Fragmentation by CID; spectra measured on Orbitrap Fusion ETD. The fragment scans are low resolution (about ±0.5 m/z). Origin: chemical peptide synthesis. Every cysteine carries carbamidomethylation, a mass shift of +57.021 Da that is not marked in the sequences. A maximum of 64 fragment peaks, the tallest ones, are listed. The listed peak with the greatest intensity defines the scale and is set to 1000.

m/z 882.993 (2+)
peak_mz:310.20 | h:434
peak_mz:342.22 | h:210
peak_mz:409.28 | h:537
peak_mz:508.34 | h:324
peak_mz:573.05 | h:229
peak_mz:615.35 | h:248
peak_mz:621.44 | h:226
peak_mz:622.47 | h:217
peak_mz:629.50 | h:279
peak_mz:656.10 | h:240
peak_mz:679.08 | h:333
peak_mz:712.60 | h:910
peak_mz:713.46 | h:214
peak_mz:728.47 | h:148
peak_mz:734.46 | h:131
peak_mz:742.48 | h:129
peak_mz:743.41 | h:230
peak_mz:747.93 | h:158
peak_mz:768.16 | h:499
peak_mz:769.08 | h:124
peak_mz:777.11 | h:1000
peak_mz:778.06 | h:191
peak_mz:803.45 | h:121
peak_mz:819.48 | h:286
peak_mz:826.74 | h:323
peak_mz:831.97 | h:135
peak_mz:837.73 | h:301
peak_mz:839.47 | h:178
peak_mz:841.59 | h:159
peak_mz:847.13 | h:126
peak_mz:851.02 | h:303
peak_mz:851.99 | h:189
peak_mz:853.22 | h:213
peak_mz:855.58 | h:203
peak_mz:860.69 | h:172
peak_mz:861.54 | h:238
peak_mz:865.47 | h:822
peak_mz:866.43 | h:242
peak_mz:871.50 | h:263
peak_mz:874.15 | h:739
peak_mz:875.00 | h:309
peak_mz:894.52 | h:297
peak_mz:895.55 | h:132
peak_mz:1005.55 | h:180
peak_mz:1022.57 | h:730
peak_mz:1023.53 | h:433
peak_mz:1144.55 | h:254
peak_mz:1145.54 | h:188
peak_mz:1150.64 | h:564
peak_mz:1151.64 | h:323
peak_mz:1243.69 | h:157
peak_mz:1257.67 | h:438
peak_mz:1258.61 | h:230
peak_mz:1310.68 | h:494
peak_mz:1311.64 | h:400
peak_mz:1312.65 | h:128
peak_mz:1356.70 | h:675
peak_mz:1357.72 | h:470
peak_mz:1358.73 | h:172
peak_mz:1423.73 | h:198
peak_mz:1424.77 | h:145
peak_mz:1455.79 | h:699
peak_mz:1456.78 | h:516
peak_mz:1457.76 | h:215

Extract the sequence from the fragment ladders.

The precursor sits at m/z 882.993 with charge 2+, so the neutral mass is 1763.971 Da.

y ions in order from the C-terminus, measured from water plus a proton (19.018):
y2 310.20: +291.18 = tentatively C(+57.02) + M, or K/Q + Y, order unknown
y3 409.28: +99.08 = V
y4 508.34: +99.06 = V
y5 621.44: +113.10 = L/I
y6 734.46: +113.02 = L/I
y7 894.52: +160.06 = C(+57.02)
y8 1022.57: +128.05 = K/Q
y9 1150.64: +128.07 = K/Q
y10 1310.68: +160.04 = C(+57.02)
y11 1423.73: +113.05 = L/I
From the final y ion to the whole peptide (MH+): 341.25 = residues not identified by this step

From a start of one proton (1.007), the b ions read from the N-terminal end:
b ion 342.22: +341.21 = residues not identified by this step
b ion 615.35: +273.13 = tentatively C(+57.02) + L/I, or S + W, order unknown
b ion 743.41: +128.06 = K/Q
b ion 871.50: +128.09 = K/Q
b ion 1144.55: +273.05 = tentatively C(+57.02) + L/I, or S + W, order unknown
b ion 1257.67: +113.12 = L/I
b ion 1356.70: +99.03 = V
b ion 1455.79: +99.09 = V
Beyond the last b ion, up to the whole peptide (MH+, less water): 291.18 = tentatively C(+57.02) + M, or K/Q + Y, order unknown

Reading, N- to C-terminus: [gap 341.21]LC(K/Q)(K/Q)CLLVV[gap 291.18] (unresolved stretches are given as masses). L stands for leucine or isoleucine, which have the same mass.

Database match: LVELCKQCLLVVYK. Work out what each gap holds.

341.21 Da is LVE, whose residues add up to 341.195.
291.18 Da is YK, whose residues add up to 291.158.
Calculated mass 1763.968 Da; observed 1763.971 Da.

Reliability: 0.99
Peak labels: [(310.20, "y2+"), (409.28, "y3+"), (508.34, "y4+"), (621.44, "y5+"), (734.46, "y6+"), (894.52, "y7+"), (1022.57, "y8+"), (1150.64, "y9+"), (1310.68, "y10+"), (656.10, "y10++"), (1423.73, "y11+"), (712.60, "y11++"), (777.11, "y12++"), (826.74, "y13++"), (342.22, "b3+"), (615.35, "b5+"), (743.41, "b6+"), (871.50, "b7+"), (1144.55, "b9+"), (1257.67, "b10+"), (629.50, "b10++"), (1356.70, "b11+"), (679.08, "b11++"), (1455.79, "b12+"), (728.47, "b12++"), (1005.55, "y8-NH3+"), (874.15, "prec-H2O++"), (895.55, "y7+ 13C"), (1023.53, "y8+ 13C"), (1145.54, "b9+ 13C"), (1151.64, "y9+ 13C"), (1258.61, "b10+ 13C"), (1311.64, "y10+ 13C"), (1357.72, "b11+ 13C"), (1424.77, "y11+ 13C"), (1456.78, "b12+ 13C")]